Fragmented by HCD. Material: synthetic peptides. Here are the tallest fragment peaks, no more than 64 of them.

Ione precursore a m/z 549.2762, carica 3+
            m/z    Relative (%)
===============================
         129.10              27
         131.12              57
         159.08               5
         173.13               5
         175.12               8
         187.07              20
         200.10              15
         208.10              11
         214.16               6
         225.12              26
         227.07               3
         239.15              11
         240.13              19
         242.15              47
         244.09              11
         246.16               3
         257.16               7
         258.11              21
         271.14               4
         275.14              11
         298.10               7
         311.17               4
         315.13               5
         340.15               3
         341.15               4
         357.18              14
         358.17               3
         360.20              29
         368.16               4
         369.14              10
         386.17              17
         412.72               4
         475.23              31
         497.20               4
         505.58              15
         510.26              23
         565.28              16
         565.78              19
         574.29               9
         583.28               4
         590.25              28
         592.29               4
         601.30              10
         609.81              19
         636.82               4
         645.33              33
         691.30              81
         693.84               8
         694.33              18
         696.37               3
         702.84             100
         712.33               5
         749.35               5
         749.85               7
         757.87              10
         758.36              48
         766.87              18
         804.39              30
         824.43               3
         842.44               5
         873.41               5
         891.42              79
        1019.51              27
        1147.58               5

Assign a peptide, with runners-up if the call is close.
LQDAAQKSITDDNAR
ID confidence: 0.99
Alternatives: none in contention

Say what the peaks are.
159.08  internal-DA-CO
175.12  y1
187.07  internal-DA
200.10  internal-AQ
214.16  a2
225.12  b2-NH3
242.15  b2
244.09  internal-QD
246.16  y2
257.16  internal-QK
258.11  internal-DAA
271.14  internal-AAQ
315.13  internal-QDA
340.15  b3-NH3
357.18  b3
360.20  y3
386.17  internal-QDAA
412.72  b8-H2O++
475.23  y4
510.26  y9++
565.28  y10-H2O++
565.78  y10-NH3++
574.29  y10++
590.25  y5
601.30  y11-NH3++
609.81  y11++
636.82  y12-NH3++
645.33  y12++
691.30  y6
693.84  y13-H2O++
694.33  y13-NH3++
702.84  y13++
757.87  y14-H2O++
758.36  y14-NH3++
766.87  y14++
804.39  y7
824.43  b8-H2O
842.44  b8
873.41  y8-H2O
891.42  y8
1019.51  y9
1147.58  y10

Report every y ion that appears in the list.
y1, y2, y3, y4, y5, y6, y7, y8, y9, y10, y11, y12, y13 and y14.

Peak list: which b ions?
b2, b3 and b8.

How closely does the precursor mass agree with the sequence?
Referenced to the computed m/z of 549.2762, the error is 0.0 ppm.